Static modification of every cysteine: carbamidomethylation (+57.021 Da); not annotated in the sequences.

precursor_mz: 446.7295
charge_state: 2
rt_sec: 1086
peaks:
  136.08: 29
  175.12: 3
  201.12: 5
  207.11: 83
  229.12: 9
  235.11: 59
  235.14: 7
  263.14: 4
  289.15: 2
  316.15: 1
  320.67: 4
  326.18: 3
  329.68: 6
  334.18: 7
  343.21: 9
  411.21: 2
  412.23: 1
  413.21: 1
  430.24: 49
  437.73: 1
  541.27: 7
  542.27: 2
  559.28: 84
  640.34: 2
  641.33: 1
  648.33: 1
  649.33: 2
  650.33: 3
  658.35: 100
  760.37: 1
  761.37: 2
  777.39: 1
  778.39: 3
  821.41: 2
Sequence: AYVESPAR
Confidence: 99%
Modified residues: none | Monoisotopic mass: 891.4450 Da | Intensity explained: 96% | Residues whose order the peaks leave open: P6-A7
Fragment assignments: imm(Y) = 136.08 | y1 = 175.12 | VE-CO internal = 201.12 | a2 = 207.11 | VE internal = 229.12 | b2 = 235.11 | YV-CO internal = 235.14 | YV internal = 263.14 | VES internal = 316.15 | y6-H2O++ = 320.67 | y3-NH3 = 326.18 | y6++ = 329.68 | b3 = 334.18 | y3 = 343.21 | y7++ = 411.21 | y4-H2O = 412.23 | y4-NH3 = 413.21 | y4 = 430.24 | y5-H2O = 541.27 | y5 = 559.28 | y6-H2O = 640.34 | y6 = 658.35 | y7 = 821.41

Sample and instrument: Precursors were fragmented using HCD. No biological sample was used; the peptides were synthesised.